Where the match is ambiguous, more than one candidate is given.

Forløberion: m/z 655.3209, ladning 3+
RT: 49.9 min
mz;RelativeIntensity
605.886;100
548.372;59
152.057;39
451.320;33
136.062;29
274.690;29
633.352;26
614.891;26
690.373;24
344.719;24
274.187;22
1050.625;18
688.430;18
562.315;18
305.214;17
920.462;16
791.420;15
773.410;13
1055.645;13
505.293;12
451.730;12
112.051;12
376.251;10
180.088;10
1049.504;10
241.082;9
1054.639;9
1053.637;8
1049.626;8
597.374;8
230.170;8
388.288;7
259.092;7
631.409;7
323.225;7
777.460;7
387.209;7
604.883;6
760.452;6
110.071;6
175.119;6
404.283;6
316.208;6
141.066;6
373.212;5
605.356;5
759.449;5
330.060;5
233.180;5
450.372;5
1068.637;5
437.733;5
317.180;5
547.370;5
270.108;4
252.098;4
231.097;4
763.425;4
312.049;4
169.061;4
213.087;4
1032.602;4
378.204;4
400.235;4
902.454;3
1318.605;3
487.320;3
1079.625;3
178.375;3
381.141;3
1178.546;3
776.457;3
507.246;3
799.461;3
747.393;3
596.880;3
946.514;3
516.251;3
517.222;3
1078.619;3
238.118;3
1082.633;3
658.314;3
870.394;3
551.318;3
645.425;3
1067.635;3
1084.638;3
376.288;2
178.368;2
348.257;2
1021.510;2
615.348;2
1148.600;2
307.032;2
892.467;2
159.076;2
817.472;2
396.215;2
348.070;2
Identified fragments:
451.320	y1
548.372	y2
274.690	y2(2+)
376.251	b1
505.293	b2
562.315	b3
633.352	b4
690.373	b5
791.420	b6
920.462	b7
1049.504	b8
1178.546	b9
631.409	y3-H3PO4
316.208	y3-H3PO4(2+)
688.430	y4-H3PO4
344.719	y4-H3PO4(2+)
817.472	y5-H3PO4
946.514	y6-H3PO4
773.410	b6-H2O
902.454	b7-H2O
1318.605	b11-H3PO4
348.257	a1
605.356	a4
763.425	a6
892.467	a7
1021.510	a8
305.214	cleaved tag
First choice: [+304.2071]-AEGAGTEEEGT[+79.9663]PK[+304.2071]
Probability correct: 99%
PTMs: a TMTpro tag on the N-terminus, phosphorylation on T11 and a TMTpro tag on K13
Molecular formula: C67[13C]14H133N16[15N]4O33P
Calculated monoisotopic mass: 1962.9433 Da
Precursor error: -1.2 ppm
Share of listed intensity explained: 40%
Protein's organism: Mus musculus
Observed mass: 1962.941 Da

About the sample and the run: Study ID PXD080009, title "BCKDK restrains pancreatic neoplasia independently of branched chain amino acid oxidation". Organism(s): Mus musculus. Pancreas ground under liquid nitrogen, lysed with SDC, S-trap tryptic digestion, TMTpro 16-plex labelling, Fe-NTA phosphopeptide enrichment, nanoLC Orbitrap Fusion Lumos with FAIMS, DDA hrMS2. The sample: material: pancreas tissue; extract: phosphopeptide enrichment (Fe-NTA). Digestion: trypsin. Tandem mass spectra were obtained on Orbitrap Fusion Lumos by means of HCD fragmentation.